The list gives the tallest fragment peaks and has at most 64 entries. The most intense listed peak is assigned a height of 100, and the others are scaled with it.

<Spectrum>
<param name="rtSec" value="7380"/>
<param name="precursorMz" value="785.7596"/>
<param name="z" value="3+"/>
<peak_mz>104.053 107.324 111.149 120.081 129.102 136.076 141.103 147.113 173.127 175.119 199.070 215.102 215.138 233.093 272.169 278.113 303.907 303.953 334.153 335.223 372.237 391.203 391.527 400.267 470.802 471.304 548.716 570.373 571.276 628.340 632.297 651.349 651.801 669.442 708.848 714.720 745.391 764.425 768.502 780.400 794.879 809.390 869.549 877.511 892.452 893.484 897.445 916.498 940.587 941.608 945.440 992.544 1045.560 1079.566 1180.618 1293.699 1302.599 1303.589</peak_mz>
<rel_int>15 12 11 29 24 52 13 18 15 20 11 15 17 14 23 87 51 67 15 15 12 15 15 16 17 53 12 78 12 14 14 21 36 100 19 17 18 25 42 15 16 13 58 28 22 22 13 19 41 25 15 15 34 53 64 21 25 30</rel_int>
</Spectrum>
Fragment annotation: 175.119: y1, 272.169: y2, 400.267: y3, 471.304: y4, 570.373: y5, 669.442: y6, 335.223: y6++, 768.502: y7, 869.549: y8, 940.587: y9, 470.802: y9++, 215.102: b2, 571.276: b6, 945.440: b9, 1302.599: b12, 651.801: b12++, 104.053: immonium M
Best match: VDGDALMKDVEEIATVVVAKPR
Match probability: 0.99
Modified residues: none
Formula: C102H175N27O34S
Theoretical neutral mass: 2354.2515 Da
Error: +2.3 ppm
Matched intensity: 37%
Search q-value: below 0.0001
Source protein: Protein LLP homolog (Llph, Q9D945)
Residues: 35-56

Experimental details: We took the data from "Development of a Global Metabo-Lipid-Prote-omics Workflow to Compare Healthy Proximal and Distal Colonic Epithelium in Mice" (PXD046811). Origin (species): Mus musculus. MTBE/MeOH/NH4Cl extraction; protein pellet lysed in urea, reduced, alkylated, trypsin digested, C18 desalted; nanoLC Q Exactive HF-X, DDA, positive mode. Recorded for this sample: genotype: wild type; health: healthy. Digest: trypsin. The fragmentation method was HCD, and the measurements were made on Q Exactive HF-X.